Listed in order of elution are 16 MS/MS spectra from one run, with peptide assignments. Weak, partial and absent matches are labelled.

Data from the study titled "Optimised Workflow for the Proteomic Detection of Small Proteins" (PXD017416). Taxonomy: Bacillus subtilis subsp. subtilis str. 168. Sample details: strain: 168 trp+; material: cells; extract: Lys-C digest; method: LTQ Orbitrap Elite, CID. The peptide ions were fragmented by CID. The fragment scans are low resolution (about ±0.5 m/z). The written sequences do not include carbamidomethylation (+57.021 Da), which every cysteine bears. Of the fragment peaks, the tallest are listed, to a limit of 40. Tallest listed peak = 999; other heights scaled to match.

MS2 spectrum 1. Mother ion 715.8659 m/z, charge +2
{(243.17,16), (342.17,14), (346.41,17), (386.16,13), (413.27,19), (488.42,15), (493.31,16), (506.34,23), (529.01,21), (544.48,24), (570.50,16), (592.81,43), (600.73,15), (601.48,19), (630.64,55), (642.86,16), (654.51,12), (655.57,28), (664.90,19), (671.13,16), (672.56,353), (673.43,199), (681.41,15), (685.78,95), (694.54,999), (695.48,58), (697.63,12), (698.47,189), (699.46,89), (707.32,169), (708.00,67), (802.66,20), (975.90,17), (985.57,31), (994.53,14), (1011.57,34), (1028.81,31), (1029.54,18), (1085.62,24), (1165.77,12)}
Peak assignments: no ion series assigned
Sequence: no peptide assigned

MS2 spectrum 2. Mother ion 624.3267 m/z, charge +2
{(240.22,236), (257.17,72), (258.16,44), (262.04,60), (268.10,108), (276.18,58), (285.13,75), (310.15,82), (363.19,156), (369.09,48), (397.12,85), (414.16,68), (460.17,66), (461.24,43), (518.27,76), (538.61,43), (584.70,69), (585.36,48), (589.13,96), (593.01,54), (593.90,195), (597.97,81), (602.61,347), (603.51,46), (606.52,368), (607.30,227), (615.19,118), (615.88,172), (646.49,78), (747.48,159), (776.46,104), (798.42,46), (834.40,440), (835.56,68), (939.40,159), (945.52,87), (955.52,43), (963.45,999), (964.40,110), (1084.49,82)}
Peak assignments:
276.18 → y2 +EK
518.27 → y4 +EL
646.49 → y5 +Q
747.48 → y6 +T
834.40 → y7 +S
963.45 → y8 +E
285.13 → b2 +[Carbamyl]-KI
414.16 → b3 +E
602.61 → b5 +ST
945.52 → y8-H2O
268.10 → b2-NH3
397.12 → b3-NH3
585.36 → b5-NH3
955.52 → b8-NH3
1084.49 → b9-NH3
257.17 → a2
615.19 → p-H2O^2
603.51 → b5+i
835.56 → y7+i
964.40 → y8+i
Sequence: [Carbamyl]-KIESTQELEK (prob. 80%) or K[Carbamyl]IESTQELEK (prob. 10%)
Localization is not certain.
Source protein: Thioredoxin-like protein YtpP (ytpP, O34357)
Position in protein: 3-12

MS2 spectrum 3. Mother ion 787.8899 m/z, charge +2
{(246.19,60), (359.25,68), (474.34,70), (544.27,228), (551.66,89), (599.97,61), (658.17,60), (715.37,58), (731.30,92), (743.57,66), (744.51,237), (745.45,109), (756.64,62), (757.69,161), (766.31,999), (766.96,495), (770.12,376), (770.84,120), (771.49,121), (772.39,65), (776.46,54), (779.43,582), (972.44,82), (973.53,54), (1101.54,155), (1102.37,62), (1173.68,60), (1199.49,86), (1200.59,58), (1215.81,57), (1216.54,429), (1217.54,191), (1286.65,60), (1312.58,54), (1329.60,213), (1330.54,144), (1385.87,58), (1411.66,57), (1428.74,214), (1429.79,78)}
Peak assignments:
246.19 → y2 +VK
359.25 → y3 +I
474.34 → y4 +D
715.37 → b7
972.44 → b9 +EQ
1101.54 → b10 +E
1216.54 → b11 +D
1329.60 → b12 +I
1428.74 → b13 +V
1199.49 → b11-NH3
1312.58 → b12-NH3
1411.66 → b13-NH3
731.30 → y6 or y13^2
973.53 → b9+i
1102.37 → b10+i
1200.59 → b11-NH3+i
1217.54 → b11+i
1330.54 → b12+i
1429.79 → b13+i
Sequence: [Carbamyl]-ASGSVNREQEDIVK (prob. 75%)

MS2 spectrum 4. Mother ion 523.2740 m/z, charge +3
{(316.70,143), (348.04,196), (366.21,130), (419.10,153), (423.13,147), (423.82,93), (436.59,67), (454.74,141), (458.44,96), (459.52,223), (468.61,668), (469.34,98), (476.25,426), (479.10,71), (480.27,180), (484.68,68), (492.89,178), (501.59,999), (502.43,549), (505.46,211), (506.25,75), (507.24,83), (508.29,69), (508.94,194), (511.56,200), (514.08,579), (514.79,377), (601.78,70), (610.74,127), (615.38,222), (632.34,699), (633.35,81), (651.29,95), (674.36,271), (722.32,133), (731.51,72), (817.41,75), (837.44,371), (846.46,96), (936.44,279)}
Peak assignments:
348.04 → y3 +NSK
632.34 → y5 +IK[Carbamyl]
316.70 → y5^2
731.51 → y6 +V
366.21 → y6^2
846.46 → y7 +D
423.82 → y7^2
459.52 → y8^2 +A
651.29 → b5
722.32 → b6 +A
837.44 → b7 +D
419.10 → b7^2
936.44 → b8 +V
468.61 → b8^2
610.74 → b10^2 +IK[Carbamyl]
615.38 → y5-NH3
601.78 → b10-H2O^2
633.35 → y5+i
Sequence: TRETYADVIK[Carbamyl]NSK (prob. 25%)

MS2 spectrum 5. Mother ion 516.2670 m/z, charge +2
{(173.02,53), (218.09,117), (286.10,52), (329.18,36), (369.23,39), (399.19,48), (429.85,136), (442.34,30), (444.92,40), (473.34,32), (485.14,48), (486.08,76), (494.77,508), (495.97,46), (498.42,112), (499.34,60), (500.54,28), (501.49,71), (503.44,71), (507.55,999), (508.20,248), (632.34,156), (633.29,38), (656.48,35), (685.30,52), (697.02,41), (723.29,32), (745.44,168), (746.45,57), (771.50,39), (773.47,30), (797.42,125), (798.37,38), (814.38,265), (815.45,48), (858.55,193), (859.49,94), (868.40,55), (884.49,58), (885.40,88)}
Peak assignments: no ion series assigned
Sequence: unassigned

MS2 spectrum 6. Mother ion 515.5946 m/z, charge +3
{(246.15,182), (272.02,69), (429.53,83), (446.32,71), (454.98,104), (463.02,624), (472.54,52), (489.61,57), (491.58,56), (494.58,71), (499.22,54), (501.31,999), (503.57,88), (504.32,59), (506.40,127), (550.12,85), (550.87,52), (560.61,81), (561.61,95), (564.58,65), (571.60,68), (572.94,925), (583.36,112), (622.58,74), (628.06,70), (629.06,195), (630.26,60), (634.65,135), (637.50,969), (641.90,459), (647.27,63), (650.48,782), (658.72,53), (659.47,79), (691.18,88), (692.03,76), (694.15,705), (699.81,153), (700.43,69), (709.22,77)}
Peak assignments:
246.15 → y2 +VK
446.32 → y4 +AE
583.36 → y5 +H
491.58 → y8^2 +RIE
572.94 → y9^2 +Y
637.50 → y10^2 +E
694.15 → y11^2 +L
463.02 → y11^3
272.02 → b2 +[Carbamyl]-DL
550.12 → b8^2
650.48 → b10^2 +AE
699.81 → b11^2 +V
Sequence: [Carbamyl]-DLEYRIEHAEVK (prob. 80%)

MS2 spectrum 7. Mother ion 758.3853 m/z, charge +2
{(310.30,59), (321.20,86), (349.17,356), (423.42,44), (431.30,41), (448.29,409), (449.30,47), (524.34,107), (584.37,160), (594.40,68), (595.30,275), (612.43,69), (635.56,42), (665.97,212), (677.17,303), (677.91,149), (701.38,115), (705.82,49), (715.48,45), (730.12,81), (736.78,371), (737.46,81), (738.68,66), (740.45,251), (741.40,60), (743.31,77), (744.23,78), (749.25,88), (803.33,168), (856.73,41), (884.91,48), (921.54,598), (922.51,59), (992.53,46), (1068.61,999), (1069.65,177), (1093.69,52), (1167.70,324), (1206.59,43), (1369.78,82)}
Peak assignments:
310.30 → y2 +YK
423.42 → y3 +I
524.34 → y4 +T
921.54 → y7 +YPH
1068.61 → y8 +F
1167.70 → y9 +V
584.37 → y9^2
665.97 → y10^2 +Y
701.38 → y11^2 +A
349.17 → b3 +[Carbamyl]-AAY
448.29 → b4 +V
595.30 → b5 +F
992.53 → b8 +YPH
1093.69 → b9 +T
1206.59 → b10 +I
1369.78 → b11 +Y
431.30 → b4-NH3
321.20 → a3
740.45 → y6-H2O or b6-H2O
749.25 → p-H2O^2
449.30 → b4+i
922.51 → y7+i
1069.65 → y8+i
Sequence: [Carbamyl]-AAYVFYPHTIYK (prob. 90%)
Modified residues: carbamylation on the N-terminus
Elemental formula: C75H102N16O18
Cleavages seen: 9 of 11
Source protein: Ribonucleoside-diphosphate reductase subunit alpha (nrdE, P50620)
Position in protein: 297-308

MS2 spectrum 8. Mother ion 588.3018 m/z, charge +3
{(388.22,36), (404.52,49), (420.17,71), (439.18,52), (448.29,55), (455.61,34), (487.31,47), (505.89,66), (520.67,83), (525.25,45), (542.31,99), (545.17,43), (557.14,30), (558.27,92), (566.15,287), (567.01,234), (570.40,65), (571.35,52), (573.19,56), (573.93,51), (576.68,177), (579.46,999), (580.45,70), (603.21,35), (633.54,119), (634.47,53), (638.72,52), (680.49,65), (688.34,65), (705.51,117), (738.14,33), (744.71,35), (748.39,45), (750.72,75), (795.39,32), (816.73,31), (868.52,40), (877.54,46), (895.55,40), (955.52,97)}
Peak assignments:
388.22 → y3 +LQK
487.31 → y4 +V
558.27 → y5 +A
705.51 → y6 +F
868.52 → y7 +Y
955.52 → y8 +S
542.31 → y9^2 +Q
420.17 → b3 +[Carbamyl]-RGY
895.55 → b7
448.29 → b7^2
520.67 → b8-H2O^2
Sequence: [Carbamyl]-RGYPYQSYFAVLQK (prob. 80%)

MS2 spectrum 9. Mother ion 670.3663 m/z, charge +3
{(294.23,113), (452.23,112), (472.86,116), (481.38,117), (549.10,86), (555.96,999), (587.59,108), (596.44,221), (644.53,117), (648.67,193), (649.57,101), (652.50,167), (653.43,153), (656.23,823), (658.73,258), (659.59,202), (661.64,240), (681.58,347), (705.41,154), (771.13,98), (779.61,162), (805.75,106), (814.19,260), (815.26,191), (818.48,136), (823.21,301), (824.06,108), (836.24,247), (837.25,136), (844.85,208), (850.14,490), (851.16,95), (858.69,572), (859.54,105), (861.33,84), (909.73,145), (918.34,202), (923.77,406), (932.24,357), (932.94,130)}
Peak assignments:
294.23 → y2 +FK
452.23 → y4 +SA
705.41 → y7 +GPV
818.48 → y8 +L
596.44 → b9^2
681.58 → b11^2 +LG
779.61 → b13^2 +PV
823.21 → b14^2 +S
858.69 → b15^2 +A
932.24 → b16^2 +F
Sequence: [Carbamyl]-RIRSYLETELGPVSAFK (prob. 70%)

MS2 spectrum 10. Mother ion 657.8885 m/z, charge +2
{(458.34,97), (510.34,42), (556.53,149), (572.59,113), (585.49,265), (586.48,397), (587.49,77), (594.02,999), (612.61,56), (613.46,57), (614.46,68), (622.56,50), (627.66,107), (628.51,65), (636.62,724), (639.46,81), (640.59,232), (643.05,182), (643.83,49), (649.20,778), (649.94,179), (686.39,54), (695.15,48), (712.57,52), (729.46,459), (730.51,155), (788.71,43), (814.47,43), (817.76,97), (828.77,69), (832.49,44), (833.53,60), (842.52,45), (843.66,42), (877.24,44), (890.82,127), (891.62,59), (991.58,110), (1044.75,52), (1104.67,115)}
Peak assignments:
586.48 → y5
832.49 → y7 +MD
1044.75 → y9 +LV
614.46 → b5
729.46 → b6 +D
842.52 → b7 +L
556.53 → b9^2 +IR
649.20 → p-H2O^2
587.49 → y5+i
730.51 → b6+i
Sequence: [Carbamyl]-ARLVMDLIRGK (prob. 65%)

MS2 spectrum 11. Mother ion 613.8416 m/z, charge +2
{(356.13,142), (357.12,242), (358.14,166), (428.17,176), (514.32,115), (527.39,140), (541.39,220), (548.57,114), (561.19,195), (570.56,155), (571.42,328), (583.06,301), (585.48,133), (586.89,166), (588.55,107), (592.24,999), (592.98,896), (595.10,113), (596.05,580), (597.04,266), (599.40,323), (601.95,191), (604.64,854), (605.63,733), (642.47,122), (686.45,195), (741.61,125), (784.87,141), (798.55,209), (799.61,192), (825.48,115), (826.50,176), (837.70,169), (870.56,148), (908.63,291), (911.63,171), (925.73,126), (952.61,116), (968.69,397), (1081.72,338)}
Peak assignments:
514.32 → y6
571.42 → y7 +G
686.45 → y8 +D
870.56 → y10 +AI
357.12 → b3 +[Carbamyl]-LSI
428.17 → b4 +A
541.39 → b5 +I
952.61 → b10
604.64 → p-H2O^2
Sequence: [Carbamyl]-LSIAIDGPAAAGK (prob. 85%)
Modified residues: carbamylation on the N-terminus
Elemental formula: C53H91N15O18
Cleavages seen: 6 of 12
Source protein: Cytidylate kinase (cmk, P38493)
Position in protein: 5-17

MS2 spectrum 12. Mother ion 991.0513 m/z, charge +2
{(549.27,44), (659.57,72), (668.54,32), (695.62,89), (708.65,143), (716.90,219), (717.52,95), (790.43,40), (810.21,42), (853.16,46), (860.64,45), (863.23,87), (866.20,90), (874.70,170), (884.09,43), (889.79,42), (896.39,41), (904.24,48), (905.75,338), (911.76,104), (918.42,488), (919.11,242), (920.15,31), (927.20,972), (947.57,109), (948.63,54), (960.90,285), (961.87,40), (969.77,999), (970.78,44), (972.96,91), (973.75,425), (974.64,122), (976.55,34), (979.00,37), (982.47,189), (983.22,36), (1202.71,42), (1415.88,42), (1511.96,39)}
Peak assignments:
549.27 → y4
1202.71 → y10
863.23 → y15^2
659.57 → b12^2
716.90 → b13^2 +D
918.42 → b16^2 +WES
1511.96 → y13-NH3
1415.88 → b13-NH3
874.70 → b15^2 or b8-H2O
Sequence: [Carbamyl]-VNPVGLRIGVIRDWESK (prob. 85%)
Modified residues: carbamylation on the N-terminus
Elemental formula: C88H145N27O25
Cleavages seen: 5 of 16
Source protein: Small ribosomal subunit protein uS3 (rpsC, P21465)
Position in protein: 5-21

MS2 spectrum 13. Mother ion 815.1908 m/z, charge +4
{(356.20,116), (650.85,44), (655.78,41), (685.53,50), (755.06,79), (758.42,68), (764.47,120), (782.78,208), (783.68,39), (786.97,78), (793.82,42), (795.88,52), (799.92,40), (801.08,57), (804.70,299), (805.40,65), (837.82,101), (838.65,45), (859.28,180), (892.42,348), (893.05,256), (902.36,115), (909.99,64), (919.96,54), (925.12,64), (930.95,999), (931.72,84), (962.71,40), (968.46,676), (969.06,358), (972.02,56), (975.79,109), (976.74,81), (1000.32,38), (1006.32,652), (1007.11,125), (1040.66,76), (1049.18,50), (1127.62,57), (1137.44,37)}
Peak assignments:
685.53 → y6
837.82 → y16^2
902.36 → y17^2 +E
975.79 → y18^2 +F
764.47 → y21^3 +PNE
859.28 → y23^3 +RE
892.42 → y24^3 +V
930.95 → y25^3 +D
1006.32 → y27^3 +LI
356.20 → b3 +[Carbamyl]-AQL
782.78 → b21^3
893.05 → y17-H2O^2
968.46 → b8 or y26^3
Sequence: [Carbamyl]-AQLIDVREPNEFEGGHILGARNIPLSQLK (prob. 35%)

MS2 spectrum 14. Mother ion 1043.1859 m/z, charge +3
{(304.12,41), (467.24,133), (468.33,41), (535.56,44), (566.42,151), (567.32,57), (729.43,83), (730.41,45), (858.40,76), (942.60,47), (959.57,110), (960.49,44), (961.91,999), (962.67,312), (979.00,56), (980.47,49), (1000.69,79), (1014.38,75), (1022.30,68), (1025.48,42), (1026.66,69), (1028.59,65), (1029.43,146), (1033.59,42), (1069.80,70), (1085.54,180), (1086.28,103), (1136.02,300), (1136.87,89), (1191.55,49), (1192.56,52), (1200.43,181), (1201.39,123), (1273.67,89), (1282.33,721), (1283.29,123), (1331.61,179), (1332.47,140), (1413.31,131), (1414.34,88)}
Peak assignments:
1069.80 → y9
535.56 → y9^2
961.91 → y16^2
1085.54 → y18^2 +SC
1136.02 → y19^2 +T
1200.43 → y20^2 +E
1331.61 → y22^2 +VY
304.12 → b2 +[Carbamyl]-FI
467.24 → b3 +Y
566.42 → b4 +V
729.43 → b5 +Y
858.40 → b6 +E
959.57 → b7 +T
1028.59 → b8-H2O
468.33 → b3+i
567.32 → b4+i
960.49 → b7+i
Sequence: [Carbamyl]-FIYVYETSCPPCQEIKPELNEVIKK (prob. 40%)

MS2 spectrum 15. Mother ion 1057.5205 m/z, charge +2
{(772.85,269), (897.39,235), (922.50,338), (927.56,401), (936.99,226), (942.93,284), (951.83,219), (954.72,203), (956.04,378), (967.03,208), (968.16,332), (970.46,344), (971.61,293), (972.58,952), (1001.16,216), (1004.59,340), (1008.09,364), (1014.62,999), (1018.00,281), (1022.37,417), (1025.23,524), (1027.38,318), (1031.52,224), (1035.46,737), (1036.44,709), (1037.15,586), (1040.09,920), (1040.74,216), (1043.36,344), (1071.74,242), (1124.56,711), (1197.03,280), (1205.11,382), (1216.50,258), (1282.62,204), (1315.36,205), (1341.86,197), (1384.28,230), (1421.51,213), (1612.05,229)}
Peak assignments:
972.58 → y10
1071.74 → y11 +V
1043.36 → b9
1124.56 → b10-H2O
Sequence: [Carbamyl]-GSTITYEFTVPTLDGSPSAK (prob. 35%)

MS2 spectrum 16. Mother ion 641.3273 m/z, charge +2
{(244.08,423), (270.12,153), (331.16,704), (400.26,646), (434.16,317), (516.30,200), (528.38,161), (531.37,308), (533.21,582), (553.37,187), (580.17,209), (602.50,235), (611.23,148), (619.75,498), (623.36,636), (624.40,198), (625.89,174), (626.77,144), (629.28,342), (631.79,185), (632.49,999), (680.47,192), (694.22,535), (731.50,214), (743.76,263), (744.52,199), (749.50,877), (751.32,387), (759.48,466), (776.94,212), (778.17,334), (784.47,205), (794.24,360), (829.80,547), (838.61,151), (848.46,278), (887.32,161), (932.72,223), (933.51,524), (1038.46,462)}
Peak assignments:
244.08 → y2 +PK
331.16 → y3 +S
531.37 → y5 +SL
602.50 → y6 +A
749.50 → y7 +F
848.46 → y8 +V
434.16 → b3 +[Carbamyl]-FNE
533.21 → b4 +V
751.32 → b6 +FA
1038.46 → b9 +SLS
516.30 → b4-NH3
632.49 → p-H2O^2
Sequence: [Carbamyl]-FNEVFASLSPK (prob. 90%)
Modified residues: carbamylation on the N-terminus
Elemental formula: C59H88N14O18
Cleavages seen: 6 of 10
Source protein: Bifunctional riboflavin kinase/FMN adenylyltransferase (ribC, P54575)
Position in protein: 98-108